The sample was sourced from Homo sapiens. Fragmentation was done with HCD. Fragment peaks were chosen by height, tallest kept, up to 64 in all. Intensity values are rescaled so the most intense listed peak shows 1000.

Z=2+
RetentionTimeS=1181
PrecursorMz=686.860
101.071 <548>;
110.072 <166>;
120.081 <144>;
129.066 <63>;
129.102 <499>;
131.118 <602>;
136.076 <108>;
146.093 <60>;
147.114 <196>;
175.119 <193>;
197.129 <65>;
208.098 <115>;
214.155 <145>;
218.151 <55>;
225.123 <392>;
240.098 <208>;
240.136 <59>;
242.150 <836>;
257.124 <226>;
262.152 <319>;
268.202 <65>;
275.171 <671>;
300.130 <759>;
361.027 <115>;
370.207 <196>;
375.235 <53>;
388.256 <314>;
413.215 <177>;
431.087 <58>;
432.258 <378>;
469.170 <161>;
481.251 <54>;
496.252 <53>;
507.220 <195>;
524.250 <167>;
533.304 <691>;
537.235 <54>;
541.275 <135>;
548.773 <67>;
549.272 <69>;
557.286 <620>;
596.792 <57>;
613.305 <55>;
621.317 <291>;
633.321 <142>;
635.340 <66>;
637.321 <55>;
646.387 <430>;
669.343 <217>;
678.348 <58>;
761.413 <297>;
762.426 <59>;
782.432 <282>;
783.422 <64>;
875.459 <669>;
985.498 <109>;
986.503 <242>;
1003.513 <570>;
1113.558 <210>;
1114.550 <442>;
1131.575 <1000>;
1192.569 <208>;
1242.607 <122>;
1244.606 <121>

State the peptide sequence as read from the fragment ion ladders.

The precursor, m/z 686.860 with charge state 2+, has neutral mass 1371.705 Da.

From the C-terminus, the y series, with water plus one proton (19.018) as its origin:
y1 175.119: +156.101 = R
y2 262.152: +87.033 = S
y3 375.235: +113.083 = L/I
y4 432.258: +57.023 = G
y5 533.304: +101.046 = T
y6 646.387: +113.083 = L/I
y7 761.413: +115.026 = D
y8 875.459: +114.046 = N
y9 1003.513: +128.054 = Q
y10 1131.575: +128.062 = Q
How far from the last y ion to MH+? 241.14 = tentatively L/I + Q, order unknown

We read the b series from the N-terminus, starting from a proton (1.007):
b2 242.150: +241.143 = tentatively L/I + Q, order unknown
b3 370.207: +128.057 = Q

That gives <241.143>QQNDLTGLSR; these steps do not settle the rest. L is written for L/I.

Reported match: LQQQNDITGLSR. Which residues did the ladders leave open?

The gap of 241.143 is LQ, calculated 241.143.
The whole peptide comes to 1371.711 Da, against 1371.705 measured.

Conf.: 99%
Fragment assignments:
1131.575	y10
242.150	b2
533.304	y5
875.459	y8
557.286	y10-H2O^2
1003.513	y9
101.071	immonium Q
1114.550	y10-NH3
646.387	y6
225.123	b2-NH3
432.258	y4
262.152	y2
761.413	y7
621.317	y11-H2O^2
986.503	y9-NH3
257.124	int. QQ
1113.558	y10-H2O
370.207	b3
175.119	y1
214.155	a2
1242.607	y11-NH3
985.498	y9-H2O
678.348	prec-NH3^2
375.235	y3